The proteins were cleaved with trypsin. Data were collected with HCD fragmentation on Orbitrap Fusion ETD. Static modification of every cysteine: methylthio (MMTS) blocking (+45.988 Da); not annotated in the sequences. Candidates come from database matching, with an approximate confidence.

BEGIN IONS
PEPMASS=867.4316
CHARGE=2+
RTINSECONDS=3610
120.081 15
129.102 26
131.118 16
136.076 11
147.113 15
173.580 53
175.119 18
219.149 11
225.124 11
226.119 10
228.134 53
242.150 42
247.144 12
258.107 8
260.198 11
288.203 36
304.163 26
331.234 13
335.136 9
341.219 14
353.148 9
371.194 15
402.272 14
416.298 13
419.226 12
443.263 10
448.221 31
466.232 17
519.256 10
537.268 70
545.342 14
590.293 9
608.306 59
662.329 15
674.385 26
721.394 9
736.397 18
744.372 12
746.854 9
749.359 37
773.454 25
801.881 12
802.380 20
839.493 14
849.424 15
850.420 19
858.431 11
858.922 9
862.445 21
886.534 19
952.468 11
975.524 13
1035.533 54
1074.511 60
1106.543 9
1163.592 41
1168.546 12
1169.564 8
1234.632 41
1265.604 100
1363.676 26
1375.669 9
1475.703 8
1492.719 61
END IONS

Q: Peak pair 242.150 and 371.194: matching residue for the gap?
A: Gap: 129.044 | Match: glutamate (E) | Residue mass: 129.043

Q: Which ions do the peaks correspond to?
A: 147.113 y1, 416.298 y3, 545.342 y4, 674.385 y5, 773.454 y6, 886.534 y7, 1035.533 y8, 1163.592 y9, 1234.632 y10, 1363.676 y11, 1492.719 y12, 746.854 y12^2, 242.150 b2, 371.194 b3, 129.102 y1-H2O, 1475.703 y12-NH3, 801.881 y13-H2O^2, 802.380 y13-NH3^2, 225.124 b2-NH3, 858.431 precursor-H2O^2, 858.922 precursor-NH3^2

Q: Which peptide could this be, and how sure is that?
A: IQEEAQCLVEELRK (prob. 0.99)

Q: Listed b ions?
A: b2 and b3.